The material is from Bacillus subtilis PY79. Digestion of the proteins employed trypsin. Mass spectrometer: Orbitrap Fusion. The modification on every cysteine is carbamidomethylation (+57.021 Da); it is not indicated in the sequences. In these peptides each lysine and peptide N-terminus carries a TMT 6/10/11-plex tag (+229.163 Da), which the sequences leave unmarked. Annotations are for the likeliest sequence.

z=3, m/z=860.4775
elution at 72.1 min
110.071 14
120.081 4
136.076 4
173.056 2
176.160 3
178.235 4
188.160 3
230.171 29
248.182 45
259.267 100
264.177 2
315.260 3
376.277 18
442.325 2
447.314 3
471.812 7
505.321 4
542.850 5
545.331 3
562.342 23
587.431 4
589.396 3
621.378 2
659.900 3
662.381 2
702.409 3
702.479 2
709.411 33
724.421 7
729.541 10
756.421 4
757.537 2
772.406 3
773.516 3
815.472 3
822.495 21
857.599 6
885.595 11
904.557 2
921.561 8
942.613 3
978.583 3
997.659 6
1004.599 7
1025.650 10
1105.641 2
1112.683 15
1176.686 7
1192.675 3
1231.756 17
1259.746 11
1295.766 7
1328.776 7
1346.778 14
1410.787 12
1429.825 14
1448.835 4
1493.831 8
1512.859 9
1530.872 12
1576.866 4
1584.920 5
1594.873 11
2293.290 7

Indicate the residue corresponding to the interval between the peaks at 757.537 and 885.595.
Spacing 128.058 -> glutamine (Q), residue mass 128.059.

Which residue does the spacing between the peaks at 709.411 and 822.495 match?
Delta = 113.084; match: leucine or isoleucine (L/I) (residue mass 113.084).

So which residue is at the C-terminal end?
Lysine (K).

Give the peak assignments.
376.277: y1
505.321: y2
562.342: y3
709.411: y4
822.495: y5
921.561: y6
587.431: b1
757.537: b3
885.595: b4
942.613: b5
471.812: b5++
545.331: b6++
1176.686: b7
662.381: b8++
1410.787: b9
756.421: b10++
1004.599: y7-CH4SO
1192.675: y9-CH4SO
1025.650: b6-CH4SO
1112.683: b7-CH4SO
1493.831: b10-H2O
1594.873: b11-CH4SO
729.541: a3
857.599: a4
120.081: imm F
230.171: whole tag

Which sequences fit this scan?
KGIQGM[+15.9949]SFSTM[+15.9949]VLFGEK
Est. probability: 0.99
Also possible: nothing close

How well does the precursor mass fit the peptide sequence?
Calculated m/z 860.4775 implies an error of 0.0 ppm.